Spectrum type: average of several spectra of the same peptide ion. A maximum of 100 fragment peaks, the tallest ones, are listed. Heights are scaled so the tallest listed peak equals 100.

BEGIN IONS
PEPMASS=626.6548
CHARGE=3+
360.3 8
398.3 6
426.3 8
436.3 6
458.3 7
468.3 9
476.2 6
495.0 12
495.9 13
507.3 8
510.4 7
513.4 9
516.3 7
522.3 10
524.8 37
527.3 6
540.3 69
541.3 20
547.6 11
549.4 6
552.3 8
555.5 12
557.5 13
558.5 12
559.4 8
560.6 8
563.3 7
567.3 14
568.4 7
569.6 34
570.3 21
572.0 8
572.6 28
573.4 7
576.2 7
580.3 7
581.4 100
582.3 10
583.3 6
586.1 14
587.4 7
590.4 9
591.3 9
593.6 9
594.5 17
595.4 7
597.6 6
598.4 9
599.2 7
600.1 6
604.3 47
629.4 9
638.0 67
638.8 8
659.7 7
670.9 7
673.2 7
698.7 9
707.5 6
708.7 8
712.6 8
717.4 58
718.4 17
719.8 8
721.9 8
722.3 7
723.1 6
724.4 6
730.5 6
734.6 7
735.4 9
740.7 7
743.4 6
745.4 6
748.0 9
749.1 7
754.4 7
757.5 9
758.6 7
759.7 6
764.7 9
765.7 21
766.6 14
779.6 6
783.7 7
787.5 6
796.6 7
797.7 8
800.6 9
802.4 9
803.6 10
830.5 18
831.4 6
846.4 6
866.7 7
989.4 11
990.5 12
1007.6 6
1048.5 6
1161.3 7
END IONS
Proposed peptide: M(ox)KADNPFDLLLPAAM(ox)AK
P(correct): 99%
Formula: C83H136N20O25S2
Source protein: Formate channel FocA (focA, P0AC23)
Location: 1-17
Order not fixed by the main ion series: M1-N5, F7-D8, A14-K17
Identified fragments: 436.3 y4, 468.3 b8 2+, 507.3 y5, 524.8 b9 2+, 576.2 b5, 581.4 b10 2+, 604.3 y6, 638.0 b11 2+, 673.2 b6, 717.4 y7, 718.4 y7 M+1, 721.9 b13 2+, 757.5 b14 2+ or y14-H2O 2+, 802.4 b7-H2O or y15 2+, 830.5 y8, 831.4 y8 M+1, 1048.5 b9

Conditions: In terms of species, the sample is from Escherichia coli. Fragmentation = CID. MS2 resolution: low (0.5 m/z tolerance).